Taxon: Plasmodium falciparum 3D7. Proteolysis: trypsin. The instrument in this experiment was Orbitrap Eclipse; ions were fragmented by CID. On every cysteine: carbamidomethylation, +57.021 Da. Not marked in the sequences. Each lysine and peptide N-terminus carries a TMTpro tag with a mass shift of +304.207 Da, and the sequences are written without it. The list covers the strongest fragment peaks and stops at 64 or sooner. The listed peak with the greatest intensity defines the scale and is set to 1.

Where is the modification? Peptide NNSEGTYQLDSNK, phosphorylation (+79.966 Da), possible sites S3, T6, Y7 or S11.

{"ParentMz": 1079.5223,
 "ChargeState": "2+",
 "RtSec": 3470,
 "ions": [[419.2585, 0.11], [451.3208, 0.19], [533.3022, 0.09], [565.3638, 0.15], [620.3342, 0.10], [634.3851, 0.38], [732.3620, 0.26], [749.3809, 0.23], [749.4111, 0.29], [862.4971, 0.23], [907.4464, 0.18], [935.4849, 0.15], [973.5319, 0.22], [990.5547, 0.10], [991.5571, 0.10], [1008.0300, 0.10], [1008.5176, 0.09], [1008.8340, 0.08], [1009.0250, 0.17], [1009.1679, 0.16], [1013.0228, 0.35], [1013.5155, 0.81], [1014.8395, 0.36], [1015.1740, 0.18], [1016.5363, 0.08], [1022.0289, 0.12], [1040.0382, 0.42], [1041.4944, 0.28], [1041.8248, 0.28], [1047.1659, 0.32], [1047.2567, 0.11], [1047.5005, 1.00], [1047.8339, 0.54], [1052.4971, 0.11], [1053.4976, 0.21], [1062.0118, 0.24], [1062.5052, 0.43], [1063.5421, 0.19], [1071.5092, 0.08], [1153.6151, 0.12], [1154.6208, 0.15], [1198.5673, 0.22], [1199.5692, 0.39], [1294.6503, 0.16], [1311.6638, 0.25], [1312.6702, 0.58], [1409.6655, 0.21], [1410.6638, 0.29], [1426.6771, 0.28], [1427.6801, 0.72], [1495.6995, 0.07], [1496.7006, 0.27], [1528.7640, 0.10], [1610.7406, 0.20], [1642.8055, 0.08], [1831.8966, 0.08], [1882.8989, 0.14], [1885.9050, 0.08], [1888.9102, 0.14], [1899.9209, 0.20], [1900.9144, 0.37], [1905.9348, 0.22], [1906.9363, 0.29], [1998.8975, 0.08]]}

The modification lies on S11, hence NNSEGTYQLDS[+79.9663]NK. S11 fits b8 at 1198.5673, b9 at 1311.6638 and b10 at 1426.6771; the alternative, Y7, fails to. b6 at 907.4464, b8 at 1198.5673 and b10 at 1426.6771: consistent with S11, not with T6. Localization to S11 is in line with y3 at 732.3620, b4 at 749.3809 and b10 at 1426.6771; localization to S3 is not.

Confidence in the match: secure, 99%
Identified fragments: 419.2585 b1 | 451.3208 y1 | 533.3022 b2 | 565.3638 y2 | 620.3342 b3 | 634.3851 y3-H3PO4 | 732.3620 y3 | 749.3809 b4 | 749.4111 y4-H3PO4 | 862.4971 y5-H3PO4 | 907.4464 b6 | 990.5547 y6-H3PO4 | 991.5571 y6-H3PO4 13C | 1052.4971 b7-H2O | 1071.5092 y6-NH3 | 1153.6151 y7-H3PO4 | 1154.6208 y7-H3PO4 13C | 1198.5673 b8 | 1311.6638 b9 | 1409.6655 y9 | 1410.6638 y9 13C | 1426.6771 b10 | 1495.6995 b11-H3PO4